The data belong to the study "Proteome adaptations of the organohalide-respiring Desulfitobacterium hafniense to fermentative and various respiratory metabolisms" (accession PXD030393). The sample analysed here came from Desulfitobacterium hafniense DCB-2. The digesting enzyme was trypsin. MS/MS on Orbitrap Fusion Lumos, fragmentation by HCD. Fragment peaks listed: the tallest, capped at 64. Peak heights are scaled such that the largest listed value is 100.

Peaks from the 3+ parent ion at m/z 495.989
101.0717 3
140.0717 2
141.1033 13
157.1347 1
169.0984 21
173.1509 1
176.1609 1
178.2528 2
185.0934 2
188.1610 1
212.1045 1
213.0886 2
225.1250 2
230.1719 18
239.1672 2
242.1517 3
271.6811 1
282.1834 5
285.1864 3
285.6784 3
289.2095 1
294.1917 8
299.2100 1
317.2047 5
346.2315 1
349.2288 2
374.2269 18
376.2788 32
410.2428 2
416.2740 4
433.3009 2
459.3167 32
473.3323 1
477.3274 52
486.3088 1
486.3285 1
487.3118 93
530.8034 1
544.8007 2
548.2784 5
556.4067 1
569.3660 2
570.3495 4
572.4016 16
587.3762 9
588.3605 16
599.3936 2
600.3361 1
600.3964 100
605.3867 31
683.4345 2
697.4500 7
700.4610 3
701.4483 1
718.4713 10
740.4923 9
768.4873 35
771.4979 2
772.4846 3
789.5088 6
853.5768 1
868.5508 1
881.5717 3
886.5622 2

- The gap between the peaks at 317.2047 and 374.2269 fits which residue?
  Gap of 57.0222 observed, consistent with residue mass 57.0215 for glycine (G).

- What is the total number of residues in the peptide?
  It has 10 residues.

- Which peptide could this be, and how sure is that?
  (tmt)-SGLIPALQTK(tmt)
Match probability: 99%
Runners-up: -

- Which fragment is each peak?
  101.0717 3 Imm-Q
140.0717 2 n/a
141.1033 13 int(PA-28)
157.1347 1 n/a
169.0984 21 int(PA)
173.1509 1 n/a
176.1609 1 n/a
178.2528 2 n/a
185.0934 2 n/a
188.1610 1 n/a
212.1045 1 n/a
213.0886 2 n/a
225.1250 2 n/a
230.1719 18 whole tag
239.1672 2 y2^2
242.1517 3 int(LQ)
271.6811 1 n/a
282.1834 5 int(IPA)
285.1864 3 n/a
285.6784 3 n/a
289.2095 1 a1
294.1917 8 y3-18^2
299.2100 1 n/a
317.2047 5 b1
346.2315 1 a2
349.2288 2 n/a
374.2269 18 b2
376.2788 32 y1
410.2428 2 int(PALQ)
416.2740 4 n/a
433.3009 2 n/a
459.3167 32 a3
473.3323 1 n/a
477.3274 52 y2
486.3088 1 n/a
486.3285 1 n/a
487.3118 93 b3
530.8034 1 n/a
544.8007 2 n/a
548.2784 5 n/a
556.4067 1 n/a
569.3660 2 n/a
570.3495 4 n/a
572.4016 16 a4
587.3762 9 y3-18
588.3605 16 y3-17
599.3936 2 n/a
600.3361 1 n/a
600.3964 100 b4
605.3867 31 y3
683.4345 2 n/a
697.4500 7 b5
700.4610 3 y4-18
701.4483 1 y4-17
718.4713 10 y4
740.4923 9 a6
768.4873 35 b6
771.4979 2 y5-18
772.4846 3 y5-17
789.5088 6 y5
853.5768 1 a7
868.5508 1 y6-18
881.5717 3 b7
886.5622 2 y6